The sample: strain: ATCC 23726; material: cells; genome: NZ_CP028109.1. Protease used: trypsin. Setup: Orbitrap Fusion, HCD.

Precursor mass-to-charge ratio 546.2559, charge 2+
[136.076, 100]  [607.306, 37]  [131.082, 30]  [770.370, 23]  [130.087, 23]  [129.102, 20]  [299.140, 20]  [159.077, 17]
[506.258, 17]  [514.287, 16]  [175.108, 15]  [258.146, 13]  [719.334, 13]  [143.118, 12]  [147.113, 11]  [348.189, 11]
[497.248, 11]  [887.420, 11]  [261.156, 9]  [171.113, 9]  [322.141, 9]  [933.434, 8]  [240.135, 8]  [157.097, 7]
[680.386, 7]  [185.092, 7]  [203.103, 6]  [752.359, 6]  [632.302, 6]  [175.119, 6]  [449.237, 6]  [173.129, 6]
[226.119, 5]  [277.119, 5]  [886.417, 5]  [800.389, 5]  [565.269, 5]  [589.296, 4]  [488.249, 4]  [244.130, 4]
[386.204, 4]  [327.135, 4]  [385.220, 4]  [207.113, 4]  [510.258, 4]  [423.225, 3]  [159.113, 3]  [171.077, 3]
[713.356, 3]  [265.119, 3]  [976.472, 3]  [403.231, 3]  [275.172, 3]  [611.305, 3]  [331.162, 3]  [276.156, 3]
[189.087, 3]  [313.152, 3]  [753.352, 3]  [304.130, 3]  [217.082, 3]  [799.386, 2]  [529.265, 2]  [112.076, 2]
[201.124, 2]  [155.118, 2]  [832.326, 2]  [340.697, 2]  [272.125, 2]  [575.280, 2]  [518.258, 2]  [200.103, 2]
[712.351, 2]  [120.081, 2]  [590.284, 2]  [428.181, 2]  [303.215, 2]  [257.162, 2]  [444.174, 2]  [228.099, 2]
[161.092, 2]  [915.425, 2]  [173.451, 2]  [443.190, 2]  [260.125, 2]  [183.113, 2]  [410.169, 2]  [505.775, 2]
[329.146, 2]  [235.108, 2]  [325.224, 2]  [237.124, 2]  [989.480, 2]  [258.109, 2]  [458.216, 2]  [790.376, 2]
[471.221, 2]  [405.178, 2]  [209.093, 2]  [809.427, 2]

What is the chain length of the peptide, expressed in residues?
Its length is 10 residues.

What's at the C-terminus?
Lysine, written K.

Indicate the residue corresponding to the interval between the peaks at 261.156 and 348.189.
Between the peaks lies a gap of 87.033, matching serine (S), for which the residue mass is 87.032.

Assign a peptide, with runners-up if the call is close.
1. SAYYTGTSNK | almost certain

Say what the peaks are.
y(1)-18: 129.102
y(1)-17: 130.087
a(2): 131.082
imm. Y: 136.076
y(1): 147.113
b(2): 159.077
int(TS-28): 161.092
int(TS-18): 171.077
int(TS): 189.087
int(AY-28): 207.113
int(AY): 235.108
int(YT-28): 237.124
y(2)-17: 244.130
int(TGT): 260.125
y(2): 261.156
int(YT): 265.119
int(YY-28): 299.140
b(3)-18: 304.130
b(3): 322.141
int(YY): 327.135
y(3)-17: 331.162
y(3): 348.189
int(YYT-18): 410.169
int(YYT): 428.181
y(4): 449.237
y(8)-18^2: 458.216
y(5)-18: 488.249
y(5): 506.258
y(6)-18: 589.296
y(6)-17: 590.284
y(6): 607.306
y(7)-18: 752.359
y(7): 770.370
y(8)-18: 915.425
y(8): 933.434
Likely also present: TTSSTTSFEK, charge 2, m/z 544.76; its peaks: b(2) 203.103, y(2) 276.156, y(3) 423.225, y(4) 510.258, y(5) 611.305, y(6) 712.351, y(7) 799.386, y(8) 886.417